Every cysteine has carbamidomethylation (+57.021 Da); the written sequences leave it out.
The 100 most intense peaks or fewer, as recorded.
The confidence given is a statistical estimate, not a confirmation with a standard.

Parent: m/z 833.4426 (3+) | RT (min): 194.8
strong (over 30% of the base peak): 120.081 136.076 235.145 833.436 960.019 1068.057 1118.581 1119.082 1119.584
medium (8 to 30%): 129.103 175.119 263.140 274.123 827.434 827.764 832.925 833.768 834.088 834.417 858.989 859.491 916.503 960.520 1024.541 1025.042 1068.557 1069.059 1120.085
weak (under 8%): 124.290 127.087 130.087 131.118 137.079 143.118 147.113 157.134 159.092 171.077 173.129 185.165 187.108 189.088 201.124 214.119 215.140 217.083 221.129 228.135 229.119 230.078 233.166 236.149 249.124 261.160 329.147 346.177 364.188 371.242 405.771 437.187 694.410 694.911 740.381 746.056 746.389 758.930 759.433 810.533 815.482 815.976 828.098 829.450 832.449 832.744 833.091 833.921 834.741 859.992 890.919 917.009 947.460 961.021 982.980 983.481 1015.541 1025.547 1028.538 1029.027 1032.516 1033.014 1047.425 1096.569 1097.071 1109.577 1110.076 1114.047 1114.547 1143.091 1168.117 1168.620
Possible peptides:
1. YVTSESDSIEFTITDLIGRPVR: 99%
Elemental formula: C110H176N28O38 | Monoisotopic mass: 2497.2700 Da | Error: +14.4 ppm | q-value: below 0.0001 | Organism: Bombyx mori | Observed mass: 2497.306 Da | Order taken from the database: S8-I9, F11-D15, L16-R19, P20-V21
Fragment matches: 120.08 = Imm-F, 136.08 = Imm-Y, 137.08 = Imm-Y isotope, 171.08 = int. TS-H2O, 173.13 = int. VT-CO, 175.12 = y1, 189.09 = int. TS, 201.12 = int. VT, 215.14 = int. TI, 217.08 = int. SE, 221.13 = int. FT-CO, 229.12 = int. DL, 235.15 = a2, 236.15 = a2 isotope, 249.12 = int. FT, 263.14 = b2, 346.18 = b3-H2O, 364.19 = b3, 371.24 = y3, 405.77 = y7 2+, 694.41 = y12 2+, 694.91 = y12 2+ isotope, 746.06 = y20 3+, 746.39 = y20 3+ isotope, 758.93 = y13 2+, 759.43 = y13 2+ isotope, 810.53 = y7, 827.43 = parent-H2O 3+, 827.76 = parent-H2O 3+ isotope, 828.10 = parent-H2O 3+ 2nd isotope, 833.44 = parent 3+, 833.77 = parent 3+ isotope, 858.99 = y15 2+, 859.49 = y15 2+ isotope, 859.99 = y15 2+ 2nd isotope, 916.50 = y16 2+, 917.01 = y16 2+ isotope, 960.02 = y17 2+, 960.52 = y17 2+ isotope, 961.02 = y17 2+ 2nd isotope, 1015.54 = y18-H2O 2+, 1024.54 = y18 2+, 1025.04 = y18 2+ isotope, 1025.55 = y18 2+ 2nd isotope, 1068.06 = y19 2+, 1068.56 = y19 2+ isotope, 1069.06 = y19 2+ 2nd isotope, 1109.58 = y20-H2O 2+, 1110.08 = y20-H2O 2+ isotope, 1118.58 = y20 2+, 1119.08 = y20 2+ isotope, 1119.58 = y20 2+ 2nd isotope, 1120.09 = y20 2+ 3rd isotope, 1168.12 = y21 2+, 1168.62 = y21 2+ isotope

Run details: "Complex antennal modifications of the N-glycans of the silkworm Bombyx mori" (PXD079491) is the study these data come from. Species sampled: Bombyx mori. Protein digestion was performed with trypsin. Mass spectrometer: Q Exactive HF. Fragmentation method: HCD.